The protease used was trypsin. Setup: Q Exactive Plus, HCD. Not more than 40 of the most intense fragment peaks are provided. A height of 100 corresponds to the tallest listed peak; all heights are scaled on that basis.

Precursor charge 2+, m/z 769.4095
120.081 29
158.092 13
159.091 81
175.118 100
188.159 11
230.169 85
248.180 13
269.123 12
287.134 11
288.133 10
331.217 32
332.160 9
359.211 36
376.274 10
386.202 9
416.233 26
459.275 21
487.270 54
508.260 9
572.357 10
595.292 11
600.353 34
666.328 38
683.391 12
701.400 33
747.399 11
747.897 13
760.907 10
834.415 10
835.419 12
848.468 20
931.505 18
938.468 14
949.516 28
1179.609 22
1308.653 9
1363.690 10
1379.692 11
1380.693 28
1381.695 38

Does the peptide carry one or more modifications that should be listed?
Yes; a TMT 6/10/11-plex tag on the N-terminus.

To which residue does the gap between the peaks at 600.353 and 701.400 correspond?
Observed difference: 101.047. Matching residue: threonine (T). Residue mass: 101.048.

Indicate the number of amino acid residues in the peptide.
Its length is 11 residues.

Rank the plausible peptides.
[TMT6plex]-EGAITFTWVER (very high, 99%)

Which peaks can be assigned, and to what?
175.118 y1 +R, 938.468 y7, 1179.609 y10 +GAI, 359.211 b1 +[TMT6plex]-E, 416.233 b2 +G, 487.270 b3 +A, 600.353 b4 +I, 701.400 b5 +T, 848.468 b6 +F, 949.516 b7 +T, 158.092 y1-NH3, 287.134 y2-NH3, 386.202 y3-NH3, 683.391 b5-H2O, 931.505 b7-H2O, 331.217 a1, 459.275 a3, 572.357 a4, 288.133 internal TW, 120.081 Imm-F, 159.091 Imm-W, 230.169 cleaved tag

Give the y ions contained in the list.
y1, y7 and y10.

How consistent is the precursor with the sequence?
Calculated m/z: 769.4142; error: -6.2 ppm.